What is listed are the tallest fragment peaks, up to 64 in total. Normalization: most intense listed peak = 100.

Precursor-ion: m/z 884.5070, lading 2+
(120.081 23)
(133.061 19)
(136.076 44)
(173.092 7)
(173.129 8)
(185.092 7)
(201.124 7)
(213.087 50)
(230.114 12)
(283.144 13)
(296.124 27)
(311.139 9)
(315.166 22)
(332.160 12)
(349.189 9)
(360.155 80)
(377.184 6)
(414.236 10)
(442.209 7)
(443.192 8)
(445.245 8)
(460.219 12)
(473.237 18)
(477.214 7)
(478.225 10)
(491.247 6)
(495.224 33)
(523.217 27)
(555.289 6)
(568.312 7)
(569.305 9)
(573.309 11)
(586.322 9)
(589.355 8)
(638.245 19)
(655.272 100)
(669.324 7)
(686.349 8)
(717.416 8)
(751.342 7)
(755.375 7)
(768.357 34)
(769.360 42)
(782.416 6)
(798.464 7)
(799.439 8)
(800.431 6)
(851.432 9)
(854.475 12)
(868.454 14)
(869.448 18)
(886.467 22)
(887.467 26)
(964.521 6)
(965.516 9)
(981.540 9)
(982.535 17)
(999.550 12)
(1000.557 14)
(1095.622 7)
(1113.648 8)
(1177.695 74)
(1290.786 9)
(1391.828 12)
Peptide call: TAGFTLPLLHLLSEQK - 99%
Mods: none
Molecular formula: C82H134N20O23
Calculated mass: 1766.9931 Da
Precursor mass error: +3.6 ppm
Explained intensity: 22%
Backbone bonds with an ion: 8 of 15
Organism: Cellulophaga lytica
Observed mass: 1766.999 Da
Residues whose order the peaks leave open: T1-A2, P7-L9, S13-K16
Peak labels: 491.247 y4; 717.416 y6; 854.475 y7; 1177.695 y10; 589.355 y10^2; 1290.786 y11; 1391.828 y12; 798.464 y14^2; 173.092 b2; 230.114 b3; 377.184 b4; 473.237 y4-H2O; 586.322 y5-H2O; 460.219 b5-H2O; 573.309 b6-H2O; 349.189 a4; 120.081 imm(F)

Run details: Species listed for the study: Cellulophaga lytica and Pseudosulfitobacter pseudonitzschiae. The study examines how coculture on agar affects the proteomes of the marine bacteria Pseudosulfitobacter pseudonitzschiae SW and Cellulophaga lytica PlyA2, which interact through microbial hitchhiking. Monocultures of each strain and cocultures were grown on rich marine agar, with four biological replicate plates per condition, and analysed by label-free shotgun proteomics. Experimental condition: material: cells from agar colonies; medium: RMAR agar (1.2% agar). Digestion protease: trypsin. Instrument: Orbitrap Exploris 480 (fragmentation by HCD).